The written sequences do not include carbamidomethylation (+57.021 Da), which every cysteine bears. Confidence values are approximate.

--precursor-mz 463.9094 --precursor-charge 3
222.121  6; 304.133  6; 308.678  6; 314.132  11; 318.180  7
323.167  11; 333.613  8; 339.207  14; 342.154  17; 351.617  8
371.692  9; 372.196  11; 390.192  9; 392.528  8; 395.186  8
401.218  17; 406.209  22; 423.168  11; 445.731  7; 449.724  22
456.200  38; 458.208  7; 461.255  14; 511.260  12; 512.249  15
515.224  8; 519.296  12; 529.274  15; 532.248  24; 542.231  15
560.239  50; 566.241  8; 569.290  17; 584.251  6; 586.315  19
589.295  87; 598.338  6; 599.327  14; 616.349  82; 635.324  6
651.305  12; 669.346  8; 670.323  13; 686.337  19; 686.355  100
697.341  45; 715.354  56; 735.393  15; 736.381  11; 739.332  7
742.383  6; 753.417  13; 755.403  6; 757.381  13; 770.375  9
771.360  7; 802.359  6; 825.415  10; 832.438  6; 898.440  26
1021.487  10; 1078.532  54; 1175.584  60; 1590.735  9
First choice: TLPGMHHPIQMK
Match probability: 0.99
Other possibilities: none close
Chemical formula: C61H100N18O15S2
Calculated monoisotopic mass: 1388.7057 Da
Cleavages seen: 8 of 11
From protein: CUGBP Elav-like family member 2 (CELF2, O95319)
Protein positions: 108-119
Order not fixed by the main ion series: T1-L2, Q10-K12
Peak assignments: {"616.35": "y5", "1175.58": "y10", "1078.53": "y9", "560.24": "internal PGMHH", "406.21": "y3", "599.33": "y5-NH3", "753.42": "y6", "511.26": "y8²⁺", "519.30": "y4", "736.38": "y6-NH3", "1021.49": "y8", "445.73": "y7²⁺", "308.68": "y5²⁺"}

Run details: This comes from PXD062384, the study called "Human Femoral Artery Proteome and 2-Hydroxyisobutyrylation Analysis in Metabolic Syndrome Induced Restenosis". Source species: Homo sapiens. Protease used: trypsin. For these measurements the instrument was timsTOF Pro. Fragment peaks have been charge-reduced to 1+ wherever their charge could be determined.